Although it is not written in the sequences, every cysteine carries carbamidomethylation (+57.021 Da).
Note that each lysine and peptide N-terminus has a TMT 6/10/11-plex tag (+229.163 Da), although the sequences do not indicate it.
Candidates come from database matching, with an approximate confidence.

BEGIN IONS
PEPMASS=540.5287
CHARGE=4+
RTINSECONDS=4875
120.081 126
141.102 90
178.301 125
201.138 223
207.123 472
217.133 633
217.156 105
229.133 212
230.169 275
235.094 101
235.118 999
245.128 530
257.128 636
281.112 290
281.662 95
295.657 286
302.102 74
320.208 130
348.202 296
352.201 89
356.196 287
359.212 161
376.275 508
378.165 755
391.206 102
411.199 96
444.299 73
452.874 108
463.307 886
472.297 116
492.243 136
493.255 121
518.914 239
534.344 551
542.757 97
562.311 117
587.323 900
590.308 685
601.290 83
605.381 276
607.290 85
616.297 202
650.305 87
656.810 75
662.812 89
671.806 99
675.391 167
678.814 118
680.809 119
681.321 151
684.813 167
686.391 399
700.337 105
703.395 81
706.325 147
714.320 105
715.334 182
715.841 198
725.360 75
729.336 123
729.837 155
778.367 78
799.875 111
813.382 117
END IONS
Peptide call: EIDVLEFGESAPAASK plus a calcium ion in place of two protons (+37.947 Da), site not determined
How sure: 90%
Organism: Mus musculus | Precursor neutral mass: 2158.086 Da
Annotation: b3 587.323 | y2 463.307 | y3 534.344 | y1 376.275 | b4 686.391 | y4 605.381 | whole tag 230.169 | y10++ 616.297 | b1 359.212 | immonium F 120.081 | y11++ 680.809 | b2 472.297 | y11-H2O++ 671.806 | y9++ 542.757 | y10-H2O++ 607.290 | a2 444.299

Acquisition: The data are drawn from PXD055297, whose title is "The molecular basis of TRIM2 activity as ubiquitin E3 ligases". The study's record names Homo sapiens and Mus musculus. Conditions of this sample: method: TMT isobaric labelling, high pH reversed-phase fractionation, nanoLC-MS/MS DDA; fraction: fraction 10. Proteolytic enzyme: trypsin. Fragmentation | HCD.